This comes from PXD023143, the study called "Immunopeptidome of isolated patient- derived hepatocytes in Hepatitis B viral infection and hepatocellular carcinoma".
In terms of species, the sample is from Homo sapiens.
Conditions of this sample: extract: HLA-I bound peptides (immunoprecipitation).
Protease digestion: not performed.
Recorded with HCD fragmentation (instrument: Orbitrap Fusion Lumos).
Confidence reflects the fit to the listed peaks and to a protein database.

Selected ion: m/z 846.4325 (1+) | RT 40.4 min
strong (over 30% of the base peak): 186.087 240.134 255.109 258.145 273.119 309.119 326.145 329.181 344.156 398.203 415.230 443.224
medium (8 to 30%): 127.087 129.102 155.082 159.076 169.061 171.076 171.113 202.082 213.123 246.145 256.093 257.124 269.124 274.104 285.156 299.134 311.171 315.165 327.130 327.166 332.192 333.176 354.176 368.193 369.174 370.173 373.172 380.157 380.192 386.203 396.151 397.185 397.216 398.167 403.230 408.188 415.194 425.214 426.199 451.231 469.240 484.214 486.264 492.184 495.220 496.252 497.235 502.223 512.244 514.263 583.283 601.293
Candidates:
1) GQSAVASNI	high, 99%
Mods: none; Monoisotopic mass: 845.4243 Da; Explained intensity: 50%; Cleavages seen: 6 of 8; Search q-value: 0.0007; Precursor neutral mass: 845.425 Da; Order not shown by the fragments: G1-Q2, N8-I9
Fragment assignments: 326.145 [b4-H2O+], 258.145 [int SAV], 344.156 [b4+], 273.119 [b3+], 443.224 [b5+], 186.087 [b2+], 240.134 [int SAV-H2O], 329.181 [int SAVA], 415.230 [a5+], 386.203 [y4-H2O+], 425.214 [b5-H2O+], 514.263 [b6+], 246.145 [y2+], 496.252 [b6-H2O+], 327.130 [b4-NH3+], 426.199 [b5-NH3+], 583.283 [b7-H2O+], 333.176 [y3+], 497.235 [b6-NH3+], 315.165 [y3-H2O+], 601.293 [b7+], 486.264 [a6+]